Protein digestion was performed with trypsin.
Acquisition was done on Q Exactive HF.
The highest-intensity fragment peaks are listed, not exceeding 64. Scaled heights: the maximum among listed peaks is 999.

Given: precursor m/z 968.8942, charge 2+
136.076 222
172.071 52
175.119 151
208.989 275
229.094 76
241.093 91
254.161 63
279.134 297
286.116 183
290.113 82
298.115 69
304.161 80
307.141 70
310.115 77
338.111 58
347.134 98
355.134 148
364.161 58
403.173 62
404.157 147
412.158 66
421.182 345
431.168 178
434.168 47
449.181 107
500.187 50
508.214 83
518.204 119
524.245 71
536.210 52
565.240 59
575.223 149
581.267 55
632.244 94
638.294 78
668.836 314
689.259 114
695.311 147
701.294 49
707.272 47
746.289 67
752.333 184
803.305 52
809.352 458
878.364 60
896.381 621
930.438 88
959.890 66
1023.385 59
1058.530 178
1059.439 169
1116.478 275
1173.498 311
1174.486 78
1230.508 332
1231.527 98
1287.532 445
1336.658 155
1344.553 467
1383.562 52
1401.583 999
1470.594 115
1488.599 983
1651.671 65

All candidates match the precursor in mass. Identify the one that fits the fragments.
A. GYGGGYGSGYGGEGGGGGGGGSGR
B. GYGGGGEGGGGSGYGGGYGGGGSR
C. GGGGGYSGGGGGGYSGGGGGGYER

Choice C, GGGGGYSGGGGGGYSGGGGGGYER. Ion types: b and y; matched: 1 for A, 3 for B and 25 for C.

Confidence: 99%
Interpreted peaks:
* 136.076 = imm Y
* 172.071 = b3
* 175.119 = y1
* 229.094 = b4
* 286.116 = b5
* 304.161 = y2
* 421.182 = a6
* 431.168 = b6-H2O
* 449.181 = b6
* 508.214 = a7
* 518.204 = b7-H2O
* 524.245 = y4
* 536.210 = b7
* 575.223 = b8-H2O
* 581.267 = y5
* 632.244 = b9-H2O
* 638.294 = y6
* 689.259 = b10-H2O
* 695.311 = y7
* 701.294 = y17^2
* 707.272 = b10
* 746.289 = b11-H2O
* 752.333 = y8
* 803.305 = b12-H2O
* 809.352 = y9
* 878.364 = y10-H2O
* 896.381 = y10
* 959.890 = prec-H2O^2
* 1023.385 = b14-H2O
* 1059.439 = y11
* 1116.478 = y12
* 1173.498 = y13
* 1230.508 = y14
* 1287.532 = y15
* 1344.553 = y16
* 1383.562 = y17-H2O
* 1401.583 = y17
* 1470.594 = y18-H2O
* 1488.599 = y18
* 1651.671 = y19